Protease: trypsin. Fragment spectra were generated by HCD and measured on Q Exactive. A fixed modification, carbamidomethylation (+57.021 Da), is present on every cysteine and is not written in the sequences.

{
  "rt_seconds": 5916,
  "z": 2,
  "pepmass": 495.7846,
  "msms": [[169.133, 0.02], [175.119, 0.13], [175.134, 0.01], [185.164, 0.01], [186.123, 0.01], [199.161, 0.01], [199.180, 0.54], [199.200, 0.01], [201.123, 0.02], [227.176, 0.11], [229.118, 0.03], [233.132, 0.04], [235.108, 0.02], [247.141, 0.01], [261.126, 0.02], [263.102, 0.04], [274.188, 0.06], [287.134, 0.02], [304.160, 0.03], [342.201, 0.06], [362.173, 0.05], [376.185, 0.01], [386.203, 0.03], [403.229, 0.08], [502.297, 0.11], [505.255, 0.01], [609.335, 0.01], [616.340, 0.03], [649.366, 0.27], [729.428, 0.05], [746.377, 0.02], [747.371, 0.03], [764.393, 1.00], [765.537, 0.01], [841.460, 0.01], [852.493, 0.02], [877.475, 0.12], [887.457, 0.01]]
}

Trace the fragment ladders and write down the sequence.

The neutral mass calculated from the precursor m/z 495.7846 and charge 2+ is 989.555 Da.

The y series is read from the C-terminus and starts from water plus a proton (19.018):
y1 175.119: +156.101 = R
y2 304.160: +129.041 = E
y3 403.229: +99.069 = V
y4 502.297: +99.068 = V
y5 649.366: +147.069 = F
y6 764.393: +115.027 = D
y7 877.475: +113.082 = L/I
Delta mass, final y ion to intact peptide (MH+): 113.09 = L/I

b ladder from the N-terminus, baseline proton = 1.007:
b2 227.176: +226.169 = possibly L/I + L/I
b3 342.201: +115.025 = D

Match: LIDFVVER, calculated mass 989.555 Da. Note that the steps do not separate L from I.

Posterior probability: 99%
Fragment ions: 175.119 y1 | 199.180 a2 | 201.123 int ID-CO | 227.176 b2 | 229.118 int ID | 235.108 int DF-CO | 263.102 int DF | 287.134 y2-NH3 | 304.160 y2 | 342.201 b3 | 362.173 int DFV | 376.185 int IDF | 386.203 y3-NH3 | 403.229 y3 | 502.297 y4 | 649.366 y5 | 746.377 y6-H2O | 747.371 y6-NH3 | 764.393 y6 | 877.475 y7